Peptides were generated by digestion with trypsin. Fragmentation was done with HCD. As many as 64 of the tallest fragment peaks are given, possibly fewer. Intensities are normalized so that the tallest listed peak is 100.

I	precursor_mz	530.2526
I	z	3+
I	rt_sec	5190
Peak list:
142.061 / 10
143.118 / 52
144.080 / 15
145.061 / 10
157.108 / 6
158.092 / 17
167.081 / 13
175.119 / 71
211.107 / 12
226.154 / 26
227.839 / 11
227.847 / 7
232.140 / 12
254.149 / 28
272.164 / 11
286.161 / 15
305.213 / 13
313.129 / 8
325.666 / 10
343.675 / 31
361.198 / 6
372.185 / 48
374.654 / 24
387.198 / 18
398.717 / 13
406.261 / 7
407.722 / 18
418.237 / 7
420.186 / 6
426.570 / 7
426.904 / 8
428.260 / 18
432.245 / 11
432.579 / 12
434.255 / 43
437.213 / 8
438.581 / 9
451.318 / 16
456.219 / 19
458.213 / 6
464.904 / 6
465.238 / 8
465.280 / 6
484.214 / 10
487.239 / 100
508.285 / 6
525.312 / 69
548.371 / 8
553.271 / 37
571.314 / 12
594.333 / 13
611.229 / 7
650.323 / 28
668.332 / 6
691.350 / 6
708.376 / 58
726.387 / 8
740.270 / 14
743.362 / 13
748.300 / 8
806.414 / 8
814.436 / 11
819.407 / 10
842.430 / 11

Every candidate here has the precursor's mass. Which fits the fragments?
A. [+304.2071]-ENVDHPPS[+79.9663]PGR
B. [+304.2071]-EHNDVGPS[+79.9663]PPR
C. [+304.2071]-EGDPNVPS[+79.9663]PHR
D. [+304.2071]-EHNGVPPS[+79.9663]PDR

(D)

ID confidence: near certain
Peak labels: 175.119 y1 | 387.198 y3 | 748.300 y6 | 374.654 y6++ | 434.255 b1 | 571.314 b2 | 286.161 b2++ | 157.108 y1-H2O | 158.092 y1-NH3 | 456.219 y4-H3PO4 | 553.271 y5-H3PO4 | 650.323 y6-H3PO4 | 325.666 y6-H3PO4++ | 806.414 y8-H3PO4 | 668.332 b3-NH3 | 406.261 a1 | 254.149 internal GVP | 305.213 whole tag